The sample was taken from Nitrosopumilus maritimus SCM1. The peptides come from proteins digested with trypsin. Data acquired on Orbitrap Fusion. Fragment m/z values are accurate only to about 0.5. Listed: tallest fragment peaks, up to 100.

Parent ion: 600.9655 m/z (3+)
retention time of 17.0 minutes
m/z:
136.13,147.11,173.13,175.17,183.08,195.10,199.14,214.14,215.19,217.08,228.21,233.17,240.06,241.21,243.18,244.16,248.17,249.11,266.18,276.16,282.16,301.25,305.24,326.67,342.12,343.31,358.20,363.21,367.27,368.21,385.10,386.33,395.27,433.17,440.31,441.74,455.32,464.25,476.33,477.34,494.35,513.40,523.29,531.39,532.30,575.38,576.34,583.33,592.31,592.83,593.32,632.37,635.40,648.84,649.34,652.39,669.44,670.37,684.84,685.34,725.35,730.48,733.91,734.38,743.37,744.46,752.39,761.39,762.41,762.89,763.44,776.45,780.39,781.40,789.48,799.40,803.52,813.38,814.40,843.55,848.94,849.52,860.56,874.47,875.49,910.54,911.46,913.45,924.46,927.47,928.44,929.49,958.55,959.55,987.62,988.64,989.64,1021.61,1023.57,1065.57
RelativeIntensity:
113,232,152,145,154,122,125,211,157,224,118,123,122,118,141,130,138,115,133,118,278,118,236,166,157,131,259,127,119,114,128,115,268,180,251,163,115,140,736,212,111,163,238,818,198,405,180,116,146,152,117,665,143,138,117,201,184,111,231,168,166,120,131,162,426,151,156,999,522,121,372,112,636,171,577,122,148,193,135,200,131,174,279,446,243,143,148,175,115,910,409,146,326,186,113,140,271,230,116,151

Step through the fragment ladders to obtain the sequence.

Neutral precursor mass: 1799.875 Da, from m/z 600.9655 at charge 3+.

We read the y series from the C-terminus, starting from water plus a proton (19.018):
y1 147.11: +128.09 = K/Q
y2 248.17: +101.06 = T
y3 305.24: +57.07 = G
y5 531.39: +226.15 = possibly E + P, or L/I + L/I (order not shown)
y6 632.37: +100.98 = T
y7 761.39: +129.02 = E
y8 874.47: +113.08 = L/I
y9 1021.61: +147.14 = F
Mass difference, last y ion to MH+: 779.27 = a stretch of undetermined residues

We read the b series from the N-terminus, starting from a proton (1.007):
b 282.16: +281.15 = a stretch of undetermined residues
b 395.27: +113.11 = L/I
b 523.29: +128.02 = K/Q
b 652.39: +129.10 = E
b 780.39: +128.00 = K/Q
b 927.47: +147.08 = F

These steps get as far as {281.15}L(K/Q)E(K/Q)FLET{226.15}GT(K/Q), leaving the gaps open. Read L as L or I.

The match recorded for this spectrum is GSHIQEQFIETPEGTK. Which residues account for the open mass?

281.15: GSH, 281.112 by calculation
226.15: PE, 226.095 by calculation
Whole peptide: calculated 1799.869 Da, measured 1799.875.

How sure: 99%
Labelled peaks:
| m/z | ion |
|---|---|
| 761.39 | y7 |
| 927.47 | b8 |
| 531.39 | y5 |
| 632.37 | y6 |
| 780.39 | b7 |
| 762.41 | y7 iso1 |
| 874.47 | y8 |
| 743.37 | y7-H2O |
| 928.44 | b8 iso1 |
| 575.38 | y10^2 |
| 282.16 | b3 |
| 395.27 | b4 |
| 875.49 | y8 iso1 |
| 523.29 | b5 |
| 305.24 | y3 |
| 147.11 | y1 |
| 1021.61 | y9 |
| 652.39 | b6 |
| 532.30 | y5 iso1 |
| 781.40 | b7 iso1 |
| 326.67 | b6^2 |
| 744.46 | y7-H2O iso1 |
| 464.25 | b8^2 |
| 248.17 | y2 |
| 367.27 | a4 |